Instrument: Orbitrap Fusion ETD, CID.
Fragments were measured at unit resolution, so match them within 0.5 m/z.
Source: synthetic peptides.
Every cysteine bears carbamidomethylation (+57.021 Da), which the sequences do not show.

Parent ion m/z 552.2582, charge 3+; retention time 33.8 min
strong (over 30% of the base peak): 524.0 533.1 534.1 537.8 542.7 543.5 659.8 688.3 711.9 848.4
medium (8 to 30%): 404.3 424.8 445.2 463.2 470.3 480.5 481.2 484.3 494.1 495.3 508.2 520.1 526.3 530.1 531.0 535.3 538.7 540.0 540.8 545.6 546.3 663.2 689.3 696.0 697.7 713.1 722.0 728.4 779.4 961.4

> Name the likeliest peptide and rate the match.
1. PDSGHSLLCGWSPGGK	99%

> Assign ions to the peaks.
{"404.3": "b8^2+", "424.8": "y8^2+", "445.2": "y5", "481.2": "y9^2+", "484.3": "b9^2+", "494.1": "b5", "520.1": "y15^3+", "537.8": "y10^2+", "546.3": "p-H2O^3+", "688.3": "y7", "689.3": "y7 13C", "697.7": "b13^2+", "722.0": "y14^2+", "779.4": "y15^2+", "848.4": "y8", "961.4": "y9"}

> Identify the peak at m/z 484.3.
m/z 484.3 represents b9^2+, namely the first 9 residues (PDSGHSLLC), charge 2+.

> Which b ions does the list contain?
b5, b8, b9 and b13.

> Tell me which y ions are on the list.
y5, y7, y8, y9, y10, y14 and y15.